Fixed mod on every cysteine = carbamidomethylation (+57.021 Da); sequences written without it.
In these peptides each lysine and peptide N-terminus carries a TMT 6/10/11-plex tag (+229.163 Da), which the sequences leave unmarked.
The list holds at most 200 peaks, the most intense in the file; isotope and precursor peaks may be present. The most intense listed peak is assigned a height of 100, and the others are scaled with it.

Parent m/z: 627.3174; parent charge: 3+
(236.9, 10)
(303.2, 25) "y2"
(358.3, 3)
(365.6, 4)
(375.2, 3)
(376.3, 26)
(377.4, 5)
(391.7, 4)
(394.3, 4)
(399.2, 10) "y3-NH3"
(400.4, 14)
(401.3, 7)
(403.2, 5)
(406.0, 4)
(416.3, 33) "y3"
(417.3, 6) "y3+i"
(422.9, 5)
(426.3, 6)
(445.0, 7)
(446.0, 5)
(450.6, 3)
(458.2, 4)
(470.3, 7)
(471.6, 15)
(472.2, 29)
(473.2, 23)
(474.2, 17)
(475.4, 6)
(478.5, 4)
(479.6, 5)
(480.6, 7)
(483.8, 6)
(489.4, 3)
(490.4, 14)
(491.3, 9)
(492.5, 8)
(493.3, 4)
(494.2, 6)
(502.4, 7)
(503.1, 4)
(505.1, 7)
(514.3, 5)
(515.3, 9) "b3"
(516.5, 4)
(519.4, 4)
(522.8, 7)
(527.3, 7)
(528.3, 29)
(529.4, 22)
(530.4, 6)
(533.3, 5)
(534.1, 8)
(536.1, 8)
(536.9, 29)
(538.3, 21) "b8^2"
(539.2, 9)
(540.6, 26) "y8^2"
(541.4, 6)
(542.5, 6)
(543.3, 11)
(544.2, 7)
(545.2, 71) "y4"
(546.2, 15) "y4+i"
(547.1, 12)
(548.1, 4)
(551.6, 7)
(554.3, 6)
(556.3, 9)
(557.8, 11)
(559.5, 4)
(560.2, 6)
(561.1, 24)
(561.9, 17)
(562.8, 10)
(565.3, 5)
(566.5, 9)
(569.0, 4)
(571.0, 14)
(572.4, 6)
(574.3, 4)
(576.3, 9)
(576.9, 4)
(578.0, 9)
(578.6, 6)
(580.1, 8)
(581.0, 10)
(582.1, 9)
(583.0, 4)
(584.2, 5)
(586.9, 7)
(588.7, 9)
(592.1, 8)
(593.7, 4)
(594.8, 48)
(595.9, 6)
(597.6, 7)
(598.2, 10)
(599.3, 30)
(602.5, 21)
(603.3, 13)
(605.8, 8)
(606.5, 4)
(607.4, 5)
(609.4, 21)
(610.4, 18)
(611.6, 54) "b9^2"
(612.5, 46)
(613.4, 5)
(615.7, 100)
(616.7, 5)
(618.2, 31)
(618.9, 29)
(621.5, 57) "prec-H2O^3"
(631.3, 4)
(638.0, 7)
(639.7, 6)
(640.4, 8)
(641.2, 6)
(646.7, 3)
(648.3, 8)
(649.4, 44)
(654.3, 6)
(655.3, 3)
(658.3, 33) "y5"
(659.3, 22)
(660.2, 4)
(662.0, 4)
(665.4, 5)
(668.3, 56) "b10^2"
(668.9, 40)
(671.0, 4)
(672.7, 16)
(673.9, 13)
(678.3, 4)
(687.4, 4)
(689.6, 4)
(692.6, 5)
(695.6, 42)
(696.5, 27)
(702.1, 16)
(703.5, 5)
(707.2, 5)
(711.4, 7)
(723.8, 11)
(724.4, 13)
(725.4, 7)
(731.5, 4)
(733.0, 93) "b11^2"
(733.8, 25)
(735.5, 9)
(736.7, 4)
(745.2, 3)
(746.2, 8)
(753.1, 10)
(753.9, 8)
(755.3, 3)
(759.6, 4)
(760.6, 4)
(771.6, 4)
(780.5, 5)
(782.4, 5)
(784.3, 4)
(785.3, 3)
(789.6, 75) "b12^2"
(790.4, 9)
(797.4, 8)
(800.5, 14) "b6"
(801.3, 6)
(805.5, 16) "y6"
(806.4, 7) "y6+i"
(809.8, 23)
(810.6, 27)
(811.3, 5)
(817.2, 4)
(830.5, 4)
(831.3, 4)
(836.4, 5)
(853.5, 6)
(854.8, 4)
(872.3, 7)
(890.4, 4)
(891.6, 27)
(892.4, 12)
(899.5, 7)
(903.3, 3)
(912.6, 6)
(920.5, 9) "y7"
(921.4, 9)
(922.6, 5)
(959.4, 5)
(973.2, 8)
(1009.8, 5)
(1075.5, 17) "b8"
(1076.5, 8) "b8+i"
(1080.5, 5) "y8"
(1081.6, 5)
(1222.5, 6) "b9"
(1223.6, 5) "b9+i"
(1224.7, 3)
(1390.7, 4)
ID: AVDSPTCDFLELQR (prob. 99%)
PTMs: only the fixed ones | Formula: C78[13C]4H131N20[15N]O27S | Calculated mass: 1878.9349 Da | Precursor error: -2.4 ppm | Matched intensity: 27% | Bonds covered: 8 of 13 | Organism: Rattus norvegicus | Precursor neutral mass: 1878.930 Da | Termini: one end was not made by the enzyme | Order taken from the database: A1-D3, S4-T6, Q13-R14

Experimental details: Sample organism: Rattus norvegicus. Sample details: strain: Han Wistar (RjHan:WI); time: 12 weeks on diet; diet: CDAA and CSAA animals mixed in one TMT plex. The protein sample was treated with trypsin for digestion. Setup: Orbitrap Fusion Lumos, CID. Fragment masses are of low resolution, good to about 0.5 m/z.